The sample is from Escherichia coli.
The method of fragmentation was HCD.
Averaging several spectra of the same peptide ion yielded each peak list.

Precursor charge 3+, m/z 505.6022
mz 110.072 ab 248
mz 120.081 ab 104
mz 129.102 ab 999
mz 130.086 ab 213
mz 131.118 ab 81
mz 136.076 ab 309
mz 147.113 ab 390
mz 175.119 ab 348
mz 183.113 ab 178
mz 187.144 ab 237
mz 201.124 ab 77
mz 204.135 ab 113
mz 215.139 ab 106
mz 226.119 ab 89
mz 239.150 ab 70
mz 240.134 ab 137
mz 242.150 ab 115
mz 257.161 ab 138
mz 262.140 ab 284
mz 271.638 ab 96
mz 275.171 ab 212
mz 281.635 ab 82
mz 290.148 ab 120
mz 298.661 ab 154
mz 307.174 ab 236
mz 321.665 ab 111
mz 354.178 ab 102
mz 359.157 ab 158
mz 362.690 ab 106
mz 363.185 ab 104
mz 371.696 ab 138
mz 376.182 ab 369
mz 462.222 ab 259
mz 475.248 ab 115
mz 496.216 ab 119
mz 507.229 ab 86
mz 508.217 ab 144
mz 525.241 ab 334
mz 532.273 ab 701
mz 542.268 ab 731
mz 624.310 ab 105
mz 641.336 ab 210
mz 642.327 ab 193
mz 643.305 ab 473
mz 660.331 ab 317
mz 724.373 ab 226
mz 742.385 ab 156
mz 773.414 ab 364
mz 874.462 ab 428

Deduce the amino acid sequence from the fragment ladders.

A precursor at m/z 505.6022 with charge 3+ means a neutral mass of 1513.785 Da.

Reading the y ions from the C-terminus, with water plus a proton (19.018) as the start:
y1 147.113: +128.095 = K
y2 262.140: +115.027 = D
y3 376.182: +114.042 = N
y4 475.248: +99.066 = V
y5 532.273: +57.025 = G
y6 660.331: +128.058 = Q
y7 773.414: +113.083 = L/I
y8 874.462: +101.048 = T
Difference between MH+ and the last y ion: 640.33 = a stretch that the mass alone does not identify

The b ladder begins at 1.007 (a proton) and is read from the N-terminus:
b2 257.161: +256.154 = possibly K + Q
b? 542.268: +285.107 = a stretch that the mass alone does not identify
b? 641.336: +99.068 = V
b? 742.385: +101.049 = T

Together the steps give {256.154}{285.107}VTLQGVNDK, with each open stretch written as its mass. Any L could be I.

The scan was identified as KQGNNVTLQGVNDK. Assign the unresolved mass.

256.154 = KQ (calculated 256.154)
285.107 = GNN (calculated 285.107)
Calculated mass 1513.785 Da; observed 1513.785 Da.

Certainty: 0.99
Fragment ions:
y1	147.113
y2	262.140
y3	376.182
y4	475.248
y5	532.273
y6	660.331
y7	773.414
y8	874.462
b2	257.161
b5	542.268
b5^2	271.638
b6	641.336
b7	742.385
b7^2	371.696
y1-18	129.102
y1-17	130.086
y3-17	359.157
y6-18	642.327
y6-17	643.305
y6-18^2	321.665
b2-18	239.150
b2-17	240.134
b2-18^2	120.081
b5-17	525.241
b6-17	624.310
b7-18	724.373
b7-18^2	362.690
b7-17^2	363.185
int. VT-18	183.113
int. TL-28	187.144
int. VT	201.124
int. TL	215.139
int. LQ	242.150